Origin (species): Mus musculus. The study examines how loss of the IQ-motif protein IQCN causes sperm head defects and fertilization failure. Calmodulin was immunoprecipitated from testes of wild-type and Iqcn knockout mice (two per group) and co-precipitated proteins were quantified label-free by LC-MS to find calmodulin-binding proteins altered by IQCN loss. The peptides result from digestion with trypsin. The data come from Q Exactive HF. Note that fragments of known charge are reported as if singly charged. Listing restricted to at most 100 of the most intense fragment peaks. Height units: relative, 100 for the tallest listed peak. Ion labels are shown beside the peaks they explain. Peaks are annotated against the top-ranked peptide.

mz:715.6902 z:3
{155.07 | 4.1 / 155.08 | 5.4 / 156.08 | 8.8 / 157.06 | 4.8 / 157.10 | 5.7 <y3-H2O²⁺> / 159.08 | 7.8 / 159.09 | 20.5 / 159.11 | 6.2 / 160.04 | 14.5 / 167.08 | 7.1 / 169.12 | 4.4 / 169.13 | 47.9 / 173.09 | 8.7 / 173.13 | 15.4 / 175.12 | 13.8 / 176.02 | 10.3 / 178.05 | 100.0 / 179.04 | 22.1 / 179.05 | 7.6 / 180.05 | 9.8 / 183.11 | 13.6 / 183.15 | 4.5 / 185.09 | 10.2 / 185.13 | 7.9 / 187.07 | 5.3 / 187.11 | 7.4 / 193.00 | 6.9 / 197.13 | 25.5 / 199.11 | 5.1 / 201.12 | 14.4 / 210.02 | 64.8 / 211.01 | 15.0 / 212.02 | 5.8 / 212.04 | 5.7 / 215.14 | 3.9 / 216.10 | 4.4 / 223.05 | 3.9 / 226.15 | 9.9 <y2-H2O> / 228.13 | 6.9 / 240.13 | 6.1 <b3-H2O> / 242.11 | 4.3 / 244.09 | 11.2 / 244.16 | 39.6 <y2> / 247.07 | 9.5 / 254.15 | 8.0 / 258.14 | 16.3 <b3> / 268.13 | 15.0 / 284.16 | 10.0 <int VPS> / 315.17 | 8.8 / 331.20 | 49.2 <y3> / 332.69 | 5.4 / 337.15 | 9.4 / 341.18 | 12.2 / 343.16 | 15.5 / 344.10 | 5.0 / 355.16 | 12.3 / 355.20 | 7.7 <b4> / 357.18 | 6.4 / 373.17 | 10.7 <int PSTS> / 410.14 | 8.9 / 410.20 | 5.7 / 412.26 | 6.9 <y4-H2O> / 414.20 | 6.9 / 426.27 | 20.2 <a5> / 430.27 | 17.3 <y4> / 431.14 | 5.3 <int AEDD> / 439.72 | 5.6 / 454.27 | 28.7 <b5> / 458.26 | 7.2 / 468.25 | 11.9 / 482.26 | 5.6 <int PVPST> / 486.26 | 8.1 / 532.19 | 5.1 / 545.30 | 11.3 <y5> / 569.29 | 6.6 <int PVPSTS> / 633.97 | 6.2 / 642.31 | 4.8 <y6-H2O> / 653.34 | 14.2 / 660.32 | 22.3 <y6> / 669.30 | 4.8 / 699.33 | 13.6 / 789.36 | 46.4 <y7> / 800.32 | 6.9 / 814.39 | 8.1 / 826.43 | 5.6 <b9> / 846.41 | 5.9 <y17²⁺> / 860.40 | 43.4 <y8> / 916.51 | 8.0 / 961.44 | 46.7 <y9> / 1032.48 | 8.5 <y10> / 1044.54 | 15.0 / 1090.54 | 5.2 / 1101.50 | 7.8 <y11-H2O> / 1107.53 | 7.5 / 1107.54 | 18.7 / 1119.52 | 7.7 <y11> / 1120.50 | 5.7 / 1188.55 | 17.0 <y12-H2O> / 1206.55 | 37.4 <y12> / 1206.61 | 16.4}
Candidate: SGLPVPSTSISSATAEDDVSPK (prob. 0.98)
Modifications: none | Formula: C90H149N23O37 | Theoretical neutral mass: 2144.0485 Da | Precursor mass error: +0.1 ppm | Explained intensity: 38% | Bonds covered: 15 of 21 | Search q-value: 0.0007 | Source protein: Acrosomal protein KIAA1210 (Kiaa1210, E9Q0C6) | Protein positions: 474-495 | Observed mass: 2144.049 Da | Residues the ladder does not order: S1-L3, P6-S9, P21-K22